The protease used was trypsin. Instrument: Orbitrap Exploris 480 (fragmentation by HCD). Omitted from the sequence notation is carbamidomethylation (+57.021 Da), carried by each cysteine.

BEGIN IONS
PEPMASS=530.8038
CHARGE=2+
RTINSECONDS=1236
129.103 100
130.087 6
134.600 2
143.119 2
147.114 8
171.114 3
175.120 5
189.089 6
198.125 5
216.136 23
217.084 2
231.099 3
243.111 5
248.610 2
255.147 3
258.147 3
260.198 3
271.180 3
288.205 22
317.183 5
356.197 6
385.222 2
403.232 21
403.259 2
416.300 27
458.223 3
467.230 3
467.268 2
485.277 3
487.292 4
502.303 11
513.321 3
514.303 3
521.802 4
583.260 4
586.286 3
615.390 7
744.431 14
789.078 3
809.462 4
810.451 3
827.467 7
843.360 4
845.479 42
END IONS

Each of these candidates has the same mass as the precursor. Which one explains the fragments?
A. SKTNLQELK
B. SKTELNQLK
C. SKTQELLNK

Answer: B (SKTELNQLK). Matches among the b and y ions: 7 for A, 9 for B and 6 for C.

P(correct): 0.99
Labelled peaks:
y_1-H2O 129.103
y_7 845.479
b_2 216.136
y_6 744.431
y_4 502.303
y_1 147.114
y_7-H2O 827.467
y_5 615.390
internal-LNQ 356.197
y_1-NH3 130.087
b_2-H2O 198.125
b_3 317.183
prec-H2O(2+) 521.802
y_8(2+) 487.292
y_4-NH3 485.277
y_2 260.198